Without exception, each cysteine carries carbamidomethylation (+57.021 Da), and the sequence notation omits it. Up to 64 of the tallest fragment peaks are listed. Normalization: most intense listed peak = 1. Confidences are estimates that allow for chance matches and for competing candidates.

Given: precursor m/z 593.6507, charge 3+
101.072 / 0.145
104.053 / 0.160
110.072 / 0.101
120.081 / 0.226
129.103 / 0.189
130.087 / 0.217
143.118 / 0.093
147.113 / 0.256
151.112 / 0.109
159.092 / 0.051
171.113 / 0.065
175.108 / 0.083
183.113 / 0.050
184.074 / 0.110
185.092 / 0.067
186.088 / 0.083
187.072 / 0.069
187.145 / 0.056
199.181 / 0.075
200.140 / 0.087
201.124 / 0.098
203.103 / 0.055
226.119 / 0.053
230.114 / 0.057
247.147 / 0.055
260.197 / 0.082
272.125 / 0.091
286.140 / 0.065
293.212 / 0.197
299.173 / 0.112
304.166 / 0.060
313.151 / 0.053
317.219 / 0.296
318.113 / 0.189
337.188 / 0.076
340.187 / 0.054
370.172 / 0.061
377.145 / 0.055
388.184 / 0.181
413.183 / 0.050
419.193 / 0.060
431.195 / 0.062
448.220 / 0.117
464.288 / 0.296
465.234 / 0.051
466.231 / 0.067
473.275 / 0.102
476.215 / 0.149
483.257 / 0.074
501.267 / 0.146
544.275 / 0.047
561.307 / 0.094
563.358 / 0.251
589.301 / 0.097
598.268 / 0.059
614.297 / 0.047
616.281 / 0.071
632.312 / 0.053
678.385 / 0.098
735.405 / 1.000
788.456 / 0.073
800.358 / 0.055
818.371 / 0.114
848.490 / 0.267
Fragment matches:
735.405,y7
317.219,y3
464.288,y4
848.490,y8
147.113,y1
563.358,y5
120.081,Imm-F
130.087,y1-NH3
318.113,internal-MAD
129.103,y1-H2O
388.184,b4
104.053,Imm-M
501.267,b5
101.072,Imm-Q
818.371,b8
299.173,internal-QGI
473.275,a5
678.385,y6
143.118,internal-GI-CO
272.125,internal-GDV
186.088,internal-QG
175.108,a2
260.197,y2
483.257,b5-H2O
187.072,internal-AD
185.092,b2-H2O
171.113,internal-GI
286.140,internal-IGD
431.195,internal-IMAD
370.172,b4-H2O
304.166,internal-VFG
419.193,internal-GDVF
230.114,internal-TQ
203.103,b2
247.147,internal-VF
800.358,b8-H2O
313.151,b3-H2O
632.312,b6
614.297,b6-H2O
Rank 1: TTQGIMADLIGDVFGIK
How sure: 99%
Matched intensity: 73%; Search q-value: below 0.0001; Source protein: NAD dependent epimerase/dehydratase (NCU07468, Q7SD38); Species: Neurospora crassa; Observed mass: 1777.930 Da; Residues whose order the peaks leave open: Q3-G4, A7-D8

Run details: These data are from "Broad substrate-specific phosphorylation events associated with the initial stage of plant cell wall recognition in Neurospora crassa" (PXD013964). The sample was taken from Neurospora crassa. Cleaved with trypsin. Acquisition instrument: Q Exactive.